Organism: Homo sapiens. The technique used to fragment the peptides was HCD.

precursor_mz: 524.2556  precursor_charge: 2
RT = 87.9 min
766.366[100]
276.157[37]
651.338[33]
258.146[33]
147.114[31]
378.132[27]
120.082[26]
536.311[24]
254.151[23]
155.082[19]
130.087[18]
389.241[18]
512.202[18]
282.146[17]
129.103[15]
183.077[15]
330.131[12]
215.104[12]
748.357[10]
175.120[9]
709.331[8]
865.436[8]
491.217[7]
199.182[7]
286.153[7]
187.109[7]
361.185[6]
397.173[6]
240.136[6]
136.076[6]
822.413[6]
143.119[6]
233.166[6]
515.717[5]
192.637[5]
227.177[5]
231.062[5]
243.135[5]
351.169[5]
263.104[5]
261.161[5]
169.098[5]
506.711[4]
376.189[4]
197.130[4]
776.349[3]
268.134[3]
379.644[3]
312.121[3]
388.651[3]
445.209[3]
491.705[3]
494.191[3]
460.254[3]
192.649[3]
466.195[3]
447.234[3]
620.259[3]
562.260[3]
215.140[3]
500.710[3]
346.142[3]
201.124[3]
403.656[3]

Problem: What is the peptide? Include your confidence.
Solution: (-17.03)-QAVDDFIEK, 99%

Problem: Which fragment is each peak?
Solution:
  120.082 imm. F
  129.103 y(1)-H2O
  130.087 y(1)-NH3
  147.114 y(1)
  155.082 a(2)
  183.077 b(2)
  187.109 int. VD-CO
  215.104 int. VD
  215.140 int. IE-CO
  231.062 int. DD
  233.166 int. FI-CO
  243.135 int. IE
  254.151 a(3)
  258.146 y(2)-H2O
  261.161 int. FI
  263.104 int. DF
  276.157 y(2)
  282.146 b(3)
  330.131 int. VDD
  376.189 int. DFI
  378.132 int. DDF
  389.241 y(3)
  397.173 b(4)
  491.217 int. DDFI
  494.191 b(5)-H2O
  512.202 b(5)
  536.311 y(4)
  651.338 y(5)
  748.357 y(6)-H2O
  766.366 y(6)
  865.436 y(7)

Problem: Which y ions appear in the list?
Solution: y1, y2, y3, y4, y5, y6 and y7.

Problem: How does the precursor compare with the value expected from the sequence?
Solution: The theoretical m/z is 524.2533, which gives an error of +4.4 ppm.

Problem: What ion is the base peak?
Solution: m/z 766.366 = y(6); the last 6 residues (DDFIEK), charge 1+.